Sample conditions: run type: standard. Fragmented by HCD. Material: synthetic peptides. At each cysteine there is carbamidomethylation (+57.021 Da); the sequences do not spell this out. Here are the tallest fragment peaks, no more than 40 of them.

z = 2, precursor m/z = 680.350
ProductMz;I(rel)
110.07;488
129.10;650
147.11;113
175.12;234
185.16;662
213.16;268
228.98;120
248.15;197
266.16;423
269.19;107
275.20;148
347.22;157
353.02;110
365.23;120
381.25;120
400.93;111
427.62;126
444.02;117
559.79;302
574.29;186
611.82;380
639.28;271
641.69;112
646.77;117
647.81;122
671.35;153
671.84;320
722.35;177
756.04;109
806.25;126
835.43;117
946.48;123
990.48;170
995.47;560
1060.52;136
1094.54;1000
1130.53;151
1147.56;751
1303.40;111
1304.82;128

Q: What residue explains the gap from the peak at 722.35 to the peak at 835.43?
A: The residue mass of leucine or isoleucine (L/I) is 113.08, which matches the gap of 113.08.

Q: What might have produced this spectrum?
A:
#1 HKVCIAQGYQR, 99%

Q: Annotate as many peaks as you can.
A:
m/z 1094.54: y9
m/z 995.47: y8
m/z 110.07: H immonium
m/z 266.16: b2
m/z 611.82: y10^2+
m/z 671.84: p-NH3^2+
m/z 175.12: y1
m/z 248.15: b2-H2O
m/z 722.35: y6
m/z 347.22: b3-H2O
m/z 671.35: p-H2O^2+
m/z 365.23: b3
m/z 835.43: y7

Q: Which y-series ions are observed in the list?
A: y1, y6, y7, y8, y9 and y10.

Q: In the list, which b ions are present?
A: b2 and b3.

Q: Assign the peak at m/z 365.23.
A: m/z 365.23 represents b3, namely the first 3 residues (HKV), charge 1+.